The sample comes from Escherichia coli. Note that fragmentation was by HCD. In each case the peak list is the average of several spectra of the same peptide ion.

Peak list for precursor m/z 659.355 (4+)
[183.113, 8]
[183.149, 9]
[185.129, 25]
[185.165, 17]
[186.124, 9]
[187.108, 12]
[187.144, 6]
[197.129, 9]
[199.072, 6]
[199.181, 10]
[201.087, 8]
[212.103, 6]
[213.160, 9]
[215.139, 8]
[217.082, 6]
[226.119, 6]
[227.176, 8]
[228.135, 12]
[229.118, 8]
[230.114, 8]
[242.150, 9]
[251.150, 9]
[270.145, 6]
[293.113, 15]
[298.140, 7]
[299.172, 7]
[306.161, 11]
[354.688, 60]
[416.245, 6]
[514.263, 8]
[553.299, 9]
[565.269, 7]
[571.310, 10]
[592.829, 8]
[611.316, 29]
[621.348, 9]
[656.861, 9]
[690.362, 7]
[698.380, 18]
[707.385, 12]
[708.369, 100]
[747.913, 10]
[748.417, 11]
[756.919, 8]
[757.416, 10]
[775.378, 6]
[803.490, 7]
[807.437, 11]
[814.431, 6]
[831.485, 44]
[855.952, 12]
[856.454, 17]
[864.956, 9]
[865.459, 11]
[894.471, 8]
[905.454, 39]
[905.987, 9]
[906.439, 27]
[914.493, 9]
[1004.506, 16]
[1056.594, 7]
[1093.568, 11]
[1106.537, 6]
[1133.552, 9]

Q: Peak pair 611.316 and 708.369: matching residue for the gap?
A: The residue mass of proline (P) is 97.053, which matches the gap of 97.053.

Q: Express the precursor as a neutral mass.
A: 2633.391 Da [(m/z − 1.00728) × 4].

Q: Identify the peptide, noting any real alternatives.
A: LVHRDPLPGAQQTVN(deam)TVVPPSLSAH 99%

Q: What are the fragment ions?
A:
- a2, 185.165
- internal VP, 197.129
- internal N(deam)T-H2O, 199.072
- internal QT-H2O, 212.103
- b2, 213.160
- internal N(deam)T, 217.082
- internal PGA, 226.119
- internal QT, 230.114
- y6++, 306.161
- y7++, 354.688
- b7++, 416.245
- y5, 514.263
- internal PPSLSA, 553.299
- b11++, 592.829
- y6, 611.316
- b5, 621.348
- b12++, 656.861
- y7-H2O, 690.362
- b13-H2O++, 698.380
- b13++, 707.385
- y7, 708.369
- b14-H2O++, 747.913
- b14-H2O++ isotope, 748.417
- b14++, 756.919
- b14++ isotope, 757.416
- a7, 803.490
- y8, 807.437
- b15++, 814.431
- b7, 831.485
- b16-H2O++, 855.952
- b16-H2O++ isotope, 856.454
- b16++, 864.956
- b16++ isotope, 865.459
- b17++, 914.493
- b10, 1056.594